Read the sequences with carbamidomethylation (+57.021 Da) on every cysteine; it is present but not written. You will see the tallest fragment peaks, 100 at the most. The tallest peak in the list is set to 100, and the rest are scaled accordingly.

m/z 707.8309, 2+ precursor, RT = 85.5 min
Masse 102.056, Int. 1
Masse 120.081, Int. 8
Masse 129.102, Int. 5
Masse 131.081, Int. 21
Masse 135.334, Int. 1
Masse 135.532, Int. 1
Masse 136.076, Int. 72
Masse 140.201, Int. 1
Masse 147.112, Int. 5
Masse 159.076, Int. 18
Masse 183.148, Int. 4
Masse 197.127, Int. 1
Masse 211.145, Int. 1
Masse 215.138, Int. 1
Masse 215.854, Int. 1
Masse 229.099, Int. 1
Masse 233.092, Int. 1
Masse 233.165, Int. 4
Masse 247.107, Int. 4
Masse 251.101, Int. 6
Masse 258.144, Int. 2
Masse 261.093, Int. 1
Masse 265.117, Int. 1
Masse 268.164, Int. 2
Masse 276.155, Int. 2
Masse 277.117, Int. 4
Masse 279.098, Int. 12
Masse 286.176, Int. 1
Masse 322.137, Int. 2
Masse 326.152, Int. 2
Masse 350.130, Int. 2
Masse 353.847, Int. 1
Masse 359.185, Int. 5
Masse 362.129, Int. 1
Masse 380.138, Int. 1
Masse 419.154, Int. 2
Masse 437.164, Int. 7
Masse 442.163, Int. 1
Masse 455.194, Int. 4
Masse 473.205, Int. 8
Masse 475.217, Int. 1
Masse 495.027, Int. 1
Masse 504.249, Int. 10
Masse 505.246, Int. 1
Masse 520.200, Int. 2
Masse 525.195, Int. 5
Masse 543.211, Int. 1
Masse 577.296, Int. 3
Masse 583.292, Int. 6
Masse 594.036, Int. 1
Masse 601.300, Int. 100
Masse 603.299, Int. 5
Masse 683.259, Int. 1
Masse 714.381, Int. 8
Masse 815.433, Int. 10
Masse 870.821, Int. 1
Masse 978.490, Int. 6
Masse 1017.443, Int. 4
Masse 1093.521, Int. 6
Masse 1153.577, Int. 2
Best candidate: SAYDYTIPPMEK (near certain)
PTMs: none
Protein match: Deoxyuridine 5'-triphosphate nucleotidohydrolase, mitochondrial (DUT, P33316)
Location: 140-151
Species: Homo sapiens
Matched peaks: y1 (147.112); y2 (276.155); y4 (504.249); y5 (601.300); y6 (714.381); y7 (815.433); y8 (978.490); y9 (1093.521); b2 (159.076); b3 (322.137); b4 (437.164); y1-18 (129.102); y2-18 (258.144); y5-18 (583.292); b4-18 (419.154); b6-18 (683.259); a2 (131.081); int IP-28 (183.148); int TI-18 (197.127); int IP (211.145); int TI (215.138); int PM (229.099); int YT-18 (247.107); int YD-28 (251.101); int YT (265.117); int YD (279.098); int PPM (326.152); int YDY (442.163); int PPME (455.194); imm. E (102.056); imm. Y (136.076)

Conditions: Organism: Homo sapiens. Proteomic profiling of human erythropoiesis, with erythroid cells differentiated in culture from umbilical cord blood progenitors and sampled at seven stages of differentiation. Proteins were quantified label-free across the differentiation time course. Experimental condition: material: cord blood-derived erythroid cells; method: label-free, Q Exactive. Fragmentation was done with HCD.